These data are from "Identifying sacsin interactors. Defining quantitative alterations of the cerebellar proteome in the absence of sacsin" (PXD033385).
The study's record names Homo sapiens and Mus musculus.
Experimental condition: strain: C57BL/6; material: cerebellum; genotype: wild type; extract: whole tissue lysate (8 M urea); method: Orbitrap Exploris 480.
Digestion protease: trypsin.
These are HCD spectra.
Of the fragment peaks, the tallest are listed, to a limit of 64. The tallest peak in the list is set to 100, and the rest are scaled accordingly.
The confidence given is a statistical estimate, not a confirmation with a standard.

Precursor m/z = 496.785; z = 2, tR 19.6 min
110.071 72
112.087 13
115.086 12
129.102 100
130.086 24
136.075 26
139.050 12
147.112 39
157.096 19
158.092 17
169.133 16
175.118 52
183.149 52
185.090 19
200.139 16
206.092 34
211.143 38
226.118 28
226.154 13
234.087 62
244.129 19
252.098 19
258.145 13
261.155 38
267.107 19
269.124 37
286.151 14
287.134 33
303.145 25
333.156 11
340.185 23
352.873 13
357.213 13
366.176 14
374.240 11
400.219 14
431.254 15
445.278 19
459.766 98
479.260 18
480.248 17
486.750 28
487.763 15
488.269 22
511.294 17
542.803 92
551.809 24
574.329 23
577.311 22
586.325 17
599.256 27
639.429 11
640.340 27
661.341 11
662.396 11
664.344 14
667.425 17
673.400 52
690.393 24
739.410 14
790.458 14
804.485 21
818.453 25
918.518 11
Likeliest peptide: YRVASLQR
Confidence: 0.98
Elemental formula: C43H73N15O12; Backbone bonds with an ion: 5 of 7; Protein match: BTB/POZ domain-containing protein 17 (Btbd17, Q9DB72); Taxon: Mus musculus; Order not shown by the fragments: Y1-R2, A4-S5
Marked peaks: y1 (175.118) | y5 (574.329) | y6 (673.400) | b5 (577.311) | b6 (690.393) | b7 (818.453) | y1-NH3 (158.092) | y2-NH3 (286.151) | b2-NH3 (303.145) | a6 (662.396) | a7 (790.458) | precursor-NH3²⁺ (488.269) | immonium R-NH3 (112.087) | immonium Y (136.075)